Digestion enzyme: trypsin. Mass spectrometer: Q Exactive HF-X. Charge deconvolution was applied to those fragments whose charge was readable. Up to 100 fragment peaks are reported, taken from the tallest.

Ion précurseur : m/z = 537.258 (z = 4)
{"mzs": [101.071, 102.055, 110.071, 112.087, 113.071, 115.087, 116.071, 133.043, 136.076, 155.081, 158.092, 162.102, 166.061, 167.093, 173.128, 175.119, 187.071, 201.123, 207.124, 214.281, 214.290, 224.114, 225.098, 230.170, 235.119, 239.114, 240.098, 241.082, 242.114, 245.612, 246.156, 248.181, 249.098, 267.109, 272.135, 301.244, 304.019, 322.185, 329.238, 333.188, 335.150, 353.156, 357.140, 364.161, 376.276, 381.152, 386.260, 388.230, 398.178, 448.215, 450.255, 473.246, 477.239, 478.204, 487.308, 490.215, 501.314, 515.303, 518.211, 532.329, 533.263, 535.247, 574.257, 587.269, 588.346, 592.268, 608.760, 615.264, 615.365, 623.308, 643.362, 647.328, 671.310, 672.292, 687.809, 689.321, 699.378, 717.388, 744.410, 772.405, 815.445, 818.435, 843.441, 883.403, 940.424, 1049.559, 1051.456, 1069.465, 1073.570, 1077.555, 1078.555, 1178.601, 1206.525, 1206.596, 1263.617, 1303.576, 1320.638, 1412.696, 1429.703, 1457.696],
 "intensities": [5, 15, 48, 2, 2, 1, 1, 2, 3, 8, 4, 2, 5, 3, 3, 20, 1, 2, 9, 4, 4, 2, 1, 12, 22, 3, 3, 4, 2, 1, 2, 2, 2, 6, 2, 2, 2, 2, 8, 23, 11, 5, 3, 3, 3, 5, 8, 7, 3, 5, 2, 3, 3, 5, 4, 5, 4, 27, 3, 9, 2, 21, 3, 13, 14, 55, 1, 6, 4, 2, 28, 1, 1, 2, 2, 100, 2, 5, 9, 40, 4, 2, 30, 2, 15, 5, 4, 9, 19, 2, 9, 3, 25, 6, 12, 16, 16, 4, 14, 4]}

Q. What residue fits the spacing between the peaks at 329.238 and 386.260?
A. Peak-to-peak difference 57.022; matches glycine (G), residue mass 57.021.

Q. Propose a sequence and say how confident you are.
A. [TMT6plex]-VGEQEAPHEGGHPGSDSAR - very high

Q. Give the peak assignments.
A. 689.321 = y7, 592.268 = y6, 110.071 = immonium H, 772.405 = b5, 843.441 = b6, 643.362 = b4, 515.303 = b3, 1206.525 = y12, 333.188 = y3, 235.119 = PH internal, 535.247 = y5, 175.119 = y1, 1320.638 = b11, 1303.576 = y13, 102.055 = immonium E, 940.424 = y10, 1429.703 = a12, 1263.617 = b10, 230.170 = whole tag, 744.410 = a5, 1069.465 = y11, 207.124 = PH-CO internal, 155.081 = PG internal, 386.260 = b2, 329.238 = b1, 1206.596 = b9, 615.264 = PHEGGH internal, 267.109 = HE internal, 101.071 = immonium Q, 381.152 = HEGG internal, 448.215 = y4, 478.204 = PHEGG internal, 1049.559 = a8, 1457.696 = b12, 815.445 = a6, 487.308 = a3, 158.092 = y1-NH3, 615.365 = a4, 1051.456 = y11-H2O, 1178.601 = a9, 574.257 = y6-H2O, 364.161 = PHE internal, 239.114 = HE-CO internal, 357.140 = PGSD internal, 242.114 = PGS internal, 672.292 = y7-NH3, 246.156 = y2, 112.087 = immonium R-NH3, 623.308 = b10-H2O²⁺, 1077.555 = b8, 301.244 = a1, 883.403 = y9, 249.098 = HE-H2O internal, 687.809 = y14²⁺, 671.310 = y7-H2O, 187.071 = GE internal

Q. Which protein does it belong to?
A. NUAK family SNF1-like kinase 2 (NUAK2, Q9H093), residues 311 to 329.

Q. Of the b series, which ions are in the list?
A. b1, b2, b3, b4, b5, b6, b8, b9, b10, b11 and b12.

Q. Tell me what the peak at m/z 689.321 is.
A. m/z 689.321 is labelled y7, which refers to the last 7 residues (PGSDSAR), charge 1+.

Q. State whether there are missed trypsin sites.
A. The peptide contains none.